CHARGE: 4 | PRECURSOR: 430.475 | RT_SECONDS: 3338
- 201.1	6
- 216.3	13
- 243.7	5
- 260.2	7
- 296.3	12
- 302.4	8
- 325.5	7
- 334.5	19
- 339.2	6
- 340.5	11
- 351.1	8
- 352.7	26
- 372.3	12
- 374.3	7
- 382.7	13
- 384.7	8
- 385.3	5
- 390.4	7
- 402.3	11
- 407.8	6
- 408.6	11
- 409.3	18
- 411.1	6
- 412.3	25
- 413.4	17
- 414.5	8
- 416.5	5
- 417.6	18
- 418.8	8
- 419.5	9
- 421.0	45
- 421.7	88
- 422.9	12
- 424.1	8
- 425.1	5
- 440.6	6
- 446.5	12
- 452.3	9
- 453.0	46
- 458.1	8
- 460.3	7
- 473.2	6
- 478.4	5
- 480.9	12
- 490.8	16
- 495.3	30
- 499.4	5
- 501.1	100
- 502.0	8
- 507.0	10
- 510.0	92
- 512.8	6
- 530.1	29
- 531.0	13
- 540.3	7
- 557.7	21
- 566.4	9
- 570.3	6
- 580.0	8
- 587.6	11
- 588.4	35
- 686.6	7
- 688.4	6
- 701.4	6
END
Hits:
#1 LSEEELNSLIAHAHR, confident
Intensity explained: 31%
Bond coverage: 7 of 14
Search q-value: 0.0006
Neutral mass: 1717.871 Da
Residues whose order the peaks leave open: L1-S2, I10-R15
Assigned peaks:
| m/z | ion |
|---|---|
| 201.1 | b2 |
| 296.3 | y5²⁺ or y8-H2O³⁺ |
| 340.5 | y9³⁺ |
| 352.7 | y6²⁺ |
| 409.3 | y7²⁺ |
| 421.0 | y11³⁺ |
| 453.0 | y8²⁺ |
| 510.0 | y9²⁺ |
| 566.4 | y10²⁺ |
| 570.3 | b5-H2O |
| 588.4 | b5 |
| 701.4 | b6 |

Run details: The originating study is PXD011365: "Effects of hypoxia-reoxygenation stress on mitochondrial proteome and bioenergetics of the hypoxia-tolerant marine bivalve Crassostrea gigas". Sample from Magallana gigas. Experimental condition: material: gill mitochondria. The proteins were cleaved with trypsin. How were the ions fragmented? By CID. Fragment tolerance: 0.5 m/z.